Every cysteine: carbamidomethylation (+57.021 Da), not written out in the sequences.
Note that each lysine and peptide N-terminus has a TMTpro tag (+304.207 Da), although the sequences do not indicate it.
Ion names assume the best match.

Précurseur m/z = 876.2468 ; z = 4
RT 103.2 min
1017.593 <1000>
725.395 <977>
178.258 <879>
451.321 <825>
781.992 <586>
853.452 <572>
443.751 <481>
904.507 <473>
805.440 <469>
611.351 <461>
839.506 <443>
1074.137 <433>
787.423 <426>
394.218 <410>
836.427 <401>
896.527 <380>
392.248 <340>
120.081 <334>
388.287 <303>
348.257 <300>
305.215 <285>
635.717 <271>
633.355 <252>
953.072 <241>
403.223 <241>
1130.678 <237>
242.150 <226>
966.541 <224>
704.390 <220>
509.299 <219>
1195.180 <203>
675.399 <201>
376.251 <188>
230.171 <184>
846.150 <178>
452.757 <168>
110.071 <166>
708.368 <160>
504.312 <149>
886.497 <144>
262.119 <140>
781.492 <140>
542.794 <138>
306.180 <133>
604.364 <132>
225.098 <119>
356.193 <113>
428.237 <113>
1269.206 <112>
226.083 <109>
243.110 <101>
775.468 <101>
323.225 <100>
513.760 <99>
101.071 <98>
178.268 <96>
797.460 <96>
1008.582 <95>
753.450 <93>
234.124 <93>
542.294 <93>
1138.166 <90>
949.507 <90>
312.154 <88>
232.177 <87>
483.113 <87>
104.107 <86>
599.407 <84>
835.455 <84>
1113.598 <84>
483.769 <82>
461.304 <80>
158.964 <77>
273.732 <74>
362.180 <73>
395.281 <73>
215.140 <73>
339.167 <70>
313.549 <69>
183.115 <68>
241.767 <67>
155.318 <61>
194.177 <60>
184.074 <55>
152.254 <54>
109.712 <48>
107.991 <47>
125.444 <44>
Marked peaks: 451.321 -> y1+ +K | 611.351 -> y2+ +C | 306.180 -> y2++ | 725.395 -> y3+ +N | 853.452 -> y4+ +Q | 966.541 -> y5+ +L | 483.769 -> y5++ | 1113.598 -> y6+ +F | 376.251 -> b1+ +A | 504.312 -> b2+ +Q | 633.355 -> b3+ +E | 704.390 -> b4+ +A | 805.440 -> b5+ +T | 904.507 -> b6+ +V | 1017.593 -> b7+ +L | 1130.678 -> b8+ +L | 781.992 -> b9++ +K | 839.506 -> b10++ +D | 896.527 -> b11++ +N | 953.072 -> b12++ +L | 1074.137 -> b14++ +EL | 1138.166 -> b15++ +Q | 1195.180 -> b16++ +N | 708.368 -> y3-NH3+ | 836.427 -> y4-NH3+ | 949.507 -> y5-NH3+ | 787.423 -> b5-H2O+ | 886.497 -> b6-H2O+ | 1008.582 -> b13-H2O++ | 348.257 -> a1+ | 234.124 -> int(NF-CO) | 242.150 -> int(LQ) | 243.110 -> int(QN) | 262.119 -> int(NF) | 356.193 -> int(LQN) | 775.468 -> int(LKDN) | 101.071 -> Imm-Q | 120.081 -> Imm-F | 305.215 -> intact tag
What it could be:
1. AQEATVLLKDNLELQNFLQNCK 99%
PTMs: only the fixed ones | Elemental formula: C136[13C]21H260N34[15N]6O46S | Precursor error: +2.8 ppm | Matched intensity: 63% | Precursor neutral mass: 3500.958 Da | Residues whose order the peaks leave open: E13-L14

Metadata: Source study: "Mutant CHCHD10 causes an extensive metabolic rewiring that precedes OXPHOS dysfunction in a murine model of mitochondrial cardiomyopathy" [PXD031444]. Derived from Mus musculus. Sample details: material: heart. For digestion, trypsin was used. The instrument was Orbitrap Fusion Lumos, and the fragmentation method was HCD.